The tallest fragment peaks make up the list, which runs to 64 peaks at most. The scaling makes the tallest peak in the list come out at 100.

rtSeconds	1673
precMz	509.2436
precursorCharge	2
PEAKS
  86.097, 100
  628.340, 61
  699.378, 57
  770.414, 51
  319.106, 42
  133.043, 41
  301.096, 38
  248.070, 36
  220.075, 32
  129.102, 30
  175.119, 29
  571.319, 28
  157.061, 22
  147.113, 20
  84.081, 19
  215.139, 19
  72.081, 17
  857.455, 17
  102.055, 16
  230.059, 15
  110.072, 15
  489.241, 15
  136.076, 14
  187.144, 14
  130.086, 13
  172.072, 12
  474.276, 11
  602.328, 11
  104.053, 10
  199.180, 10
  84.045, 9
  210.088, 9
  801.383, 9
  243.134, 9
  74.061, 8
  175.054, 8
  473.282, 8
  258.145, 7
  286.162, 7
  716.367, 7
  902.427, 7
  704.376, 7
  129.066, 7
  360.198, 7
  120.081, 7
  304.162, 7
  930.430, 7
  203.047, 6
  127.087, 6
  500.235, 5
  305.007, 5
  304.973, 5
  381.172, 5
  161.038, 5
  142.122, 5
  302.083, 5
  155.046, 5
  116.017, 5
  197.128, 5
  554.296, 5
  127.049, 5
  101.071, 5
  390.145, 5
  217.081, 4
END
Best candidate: C(cam)SAAGPGLER
Confidence: almost certain
Other candidates: nothing close
Modifications: carbamidomethylation on C1; Theoretical neutral mass: 1016.4709 Da; Error: +1.7 ppm; Share of listed intensity explained: 62%; Bonds covered: 7 of 9; Observed mass: 1016.473 Da; Residues the ladder does not order: P6-L8
Ion assignments:
84.045 → Imm-E-H2O
86.097 → Imm-L/I
101.071 → int. AG-CO
102.055 → Imm-E
129.066 → int. AG
133.043 → a1
175.119 → y1
215.139 → int. LE-CO
220.075 → a2
230.059 → b2-H2O
243.134 → int. LE
248.070 → b2
286.162 → y5++
301.096 → b3-H2O
304.162 → y2
319.106 → b3
390.145 → b4
500.235 → prec-H2O++
554.296 → y5-NH3
571.319 → y5
628.340 → y6
699.378 → y7
770.414 → y8
857.455 → y9

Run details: Protease: trypsin. Fragmentation was carried out by HCD, with Q Exactive HF-X as the instrument.